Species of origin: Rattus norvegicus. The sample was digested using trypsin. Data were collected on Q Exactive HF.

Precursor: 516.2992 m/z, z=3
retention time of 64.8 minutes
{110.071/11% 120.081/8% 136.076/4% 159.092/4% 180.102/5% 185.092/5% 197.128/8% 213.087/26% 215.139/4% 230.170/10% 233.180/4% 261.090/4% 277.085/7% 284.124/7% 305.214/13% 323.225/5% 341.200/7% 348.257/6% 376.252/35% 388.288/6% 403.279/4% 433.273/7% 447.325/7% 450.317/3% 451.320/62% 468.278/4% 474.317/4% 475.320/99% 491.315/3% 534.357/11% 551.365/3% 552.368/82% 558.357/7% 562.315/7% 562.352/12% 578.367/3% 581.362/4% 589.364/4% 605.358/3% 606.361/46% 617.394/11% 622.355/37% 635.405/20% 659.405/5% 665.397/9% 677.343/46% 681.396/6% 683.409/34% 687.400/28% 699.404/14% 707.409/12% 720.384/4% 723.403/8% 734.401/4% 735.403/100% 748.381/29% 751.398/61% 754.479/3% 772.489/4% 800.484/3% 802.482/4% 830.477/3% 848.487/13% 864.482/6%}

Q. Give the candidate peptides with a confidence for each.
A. [TMTpro]-AVMEIM[Oxidation]TK[TMTpro] 90%; [TMTpro]-AVM[Oxidation]EIMTK[TMTpro] 5%
The site of the modification is ambiguous.

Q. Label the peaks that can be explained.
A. y1 +K[TMTpro] at 451.320, y2 +T at 552.368, y3 +M[Oxidation] at 699.404, b1 +[TMTpro]-A at 376.252, b2 +V at 475.320, b3 +M at 606.361, b4 +E at 735.403, b5 +I at 848.487, y2-H2O at 534.357, y3-CH4SO at 635.405, y3-H2O at 681.396, y3-H2O++ at 341.200, b5-H2O at 830.477, a1 at 348.257, a2 at 447.325, a3 at 578.367, a4 at 707.409, internal ME at 261.090, whole tag at 305.214

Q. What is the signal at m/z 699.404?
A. The signal at m/z 699.404 corresponds to y3, namely the last 3 residues (MTK), charge 1+.

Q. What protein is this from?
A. Endophilin-A1 (Sh3gl2, O35179), residues 46 to 53.

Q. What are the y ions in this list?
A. y1, y2 and y3.

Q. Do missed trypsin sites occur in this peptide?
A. No missed cleavages.